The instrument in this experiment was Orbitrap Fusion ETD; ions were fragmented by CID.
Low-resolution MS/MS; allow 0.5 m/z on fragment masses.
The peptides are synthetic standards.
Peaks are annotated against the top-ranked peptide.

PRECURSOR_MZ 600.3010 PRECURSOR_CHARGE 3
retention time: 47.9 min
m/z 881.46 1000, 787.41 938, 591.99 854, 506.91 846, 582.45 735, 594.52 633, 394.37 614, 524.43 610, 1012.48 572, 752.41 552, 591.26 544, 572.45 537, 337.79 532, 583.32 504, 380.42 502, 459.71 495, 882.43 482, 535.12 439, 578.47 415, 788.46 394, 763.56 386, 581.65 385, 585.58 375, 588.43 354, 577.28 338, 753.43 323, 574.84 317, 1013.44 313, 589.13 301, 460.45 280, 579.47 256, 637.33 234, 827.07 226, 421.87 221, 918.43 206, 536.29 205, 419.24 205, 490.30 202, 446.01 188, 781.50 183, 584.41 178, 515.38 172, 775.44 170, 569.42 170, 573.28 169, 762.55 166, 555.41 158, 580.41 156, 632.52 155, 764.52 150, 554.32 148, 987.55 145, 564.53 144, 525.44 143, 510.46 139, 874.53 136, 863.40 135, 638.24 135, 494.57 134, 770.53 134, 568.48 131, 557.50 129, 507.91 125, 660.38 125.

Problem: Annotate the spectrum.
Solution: 536.29 [y4], 637.33 [y5 +T], 752.41 [y6 +D], 881.46 [y7 +E], 1012.48 [y8 +M], 506.91 [y8++], 763.56 [y12++], 577.28 [b4], 337.79 [b5++ +P], 787.41 [b6 +L], 394.37 [b6++], 918.43 [b7 +M], 459.71 [b7++], 524.43 [b8++ +E], 581.65 [b9++ +D], 632.52 [b10++ +T], 762.55 [b12++ +FI], 827.07 [b13++ +E], 863.40 [y7-H2O], 515.38 [b8-H2O++], 594.52 [precursor-H2O+++], 753.43 [y6 isotope], 788.46 [b6 isotope], 882.43 [y7 isotope], 1013.44 [y8 isotope]

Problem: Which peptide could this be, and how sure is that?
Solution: C[Carbamidomethyl]IRFPLMEDTFIEK
Assignment confidence: 99%

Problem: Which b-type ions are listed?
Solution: b4, b5, b6, b7, b8, b9, b10, b12 and b13.

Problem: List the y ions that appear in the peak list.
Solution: y4, y5, y6, y7, y8 and y12.

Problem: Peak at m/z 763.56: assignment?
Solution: The signal at m/z 763.56 is annotated y12++: the last 12 residues (RFPLMEDTFIEK), charge 2+.

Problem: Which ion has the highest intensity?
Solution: The annotation at m/z 881.46 is y7, which stands for the last 7 residues (EDTFIEK), charge 1+.